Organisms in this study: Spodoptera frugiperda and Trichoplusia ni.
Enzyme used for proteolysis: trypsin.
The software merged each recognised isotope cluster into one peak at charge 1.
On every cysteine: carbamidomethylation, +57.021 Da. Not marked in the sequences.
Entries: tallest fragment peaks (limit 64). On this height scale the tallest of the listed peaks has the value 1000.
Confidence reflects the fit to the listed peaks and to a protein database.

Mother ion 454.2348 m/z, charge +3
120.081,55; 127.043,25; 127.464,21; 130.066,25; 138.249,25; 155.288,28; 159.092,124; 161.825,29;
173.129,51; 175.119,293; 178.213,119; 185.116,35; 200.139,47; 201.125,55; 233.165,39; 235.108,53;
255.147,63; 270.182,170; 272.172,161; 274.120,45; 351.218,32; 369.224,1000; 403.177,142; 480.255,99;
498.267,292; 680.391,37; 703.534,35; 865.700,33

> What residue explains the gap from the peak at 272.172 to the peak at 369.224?
The residue mass of proline (P) is 97.053, which matches the gap of 97.052.

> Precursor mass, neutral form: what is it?
The value is 1359.683 Da, the product of (m/z − 1.00728) and 3.

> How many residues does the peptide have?
11 residues.

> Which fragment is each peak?
175.119 → y1+ +R
272.172 → y2+ +P
369.224 → y3+ +P
185.116 → y3++
498.267 → y4+ +E
274.120 → b2+ +WS
255.147 → y2-NH3+
480.255 → y4-H2O+
403.177 → b3-H2O+
173.129 → int SL-CO
201.125 → int SL
235.108 → int SF
120.081 → Imm-F
159.092 → Imm-W

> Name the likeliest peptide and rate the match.
WSFLESLEPPR [99%]

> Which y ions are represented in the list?
y1, y2, y3 and y4.

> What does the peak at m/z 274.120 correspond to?
m/z 274.120: b2+, the first 2 residues (WS), charge 1+.

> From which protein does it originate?
Large ribosomal subunit protein mL45 (LOC113502049, A0A7E5WFN2, Trichoplusia ni), residues 190 to 200.

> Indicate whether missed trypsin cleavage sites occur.
None were missed.